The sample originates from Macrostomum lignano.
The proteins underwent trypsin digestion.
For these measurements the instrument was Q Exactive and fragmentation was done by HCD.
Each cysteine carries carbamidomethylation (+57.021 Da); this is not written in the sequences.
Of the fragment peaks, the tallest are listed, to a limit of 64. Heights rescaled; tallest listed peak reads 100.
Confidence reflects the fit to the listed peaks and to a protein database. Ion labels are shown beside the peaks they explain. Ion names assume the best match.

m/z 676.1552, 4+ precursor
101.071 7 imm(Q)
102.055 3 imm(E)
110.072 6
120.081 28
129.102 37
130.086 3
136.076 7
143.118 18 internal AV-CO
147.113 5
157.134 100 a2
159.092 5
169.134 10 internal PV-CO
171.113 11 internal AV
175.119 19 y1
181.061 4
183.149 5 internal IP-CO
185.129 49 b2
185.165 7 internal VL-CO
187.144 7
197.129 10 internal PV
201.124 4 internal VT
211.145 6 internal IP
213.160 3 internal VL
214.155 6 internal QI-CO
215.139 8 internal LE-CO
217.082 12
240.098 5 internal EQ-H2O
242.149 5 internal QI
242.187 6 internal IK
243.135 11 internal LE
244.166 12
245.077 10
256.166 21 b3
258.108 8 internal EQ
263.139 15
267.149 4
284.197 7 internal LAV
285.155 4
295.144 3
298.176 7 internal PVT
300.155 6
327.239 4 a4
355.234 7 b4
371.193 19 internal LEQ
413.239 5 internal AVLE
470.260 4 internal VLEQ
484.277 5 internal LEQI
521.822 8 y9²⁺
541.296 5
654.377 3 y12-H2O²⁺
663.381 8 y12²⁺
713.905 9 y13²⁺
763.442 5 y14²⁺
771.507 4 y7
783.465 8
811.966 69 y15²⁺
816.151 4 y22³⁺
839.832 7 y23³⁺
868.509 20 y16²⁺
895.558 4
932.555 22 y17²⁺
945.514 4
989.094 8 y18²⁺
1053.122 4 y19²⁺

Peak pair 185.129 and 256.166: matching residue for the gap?
The interval measures 71.037 and matches alanine (A), residue mass 71.037.

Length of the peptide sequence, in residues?
Residue count: 25.

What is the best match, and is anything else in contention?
{"ALAVLEQIKIPVTPADRDLLLSVAR": "99%"}

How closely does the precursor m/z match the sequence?
With a calculated m/z of 676.1548, the error comes to +0.6 ppm.

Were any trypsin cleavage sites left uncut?
Number missed: 2, directly after K9 and R17.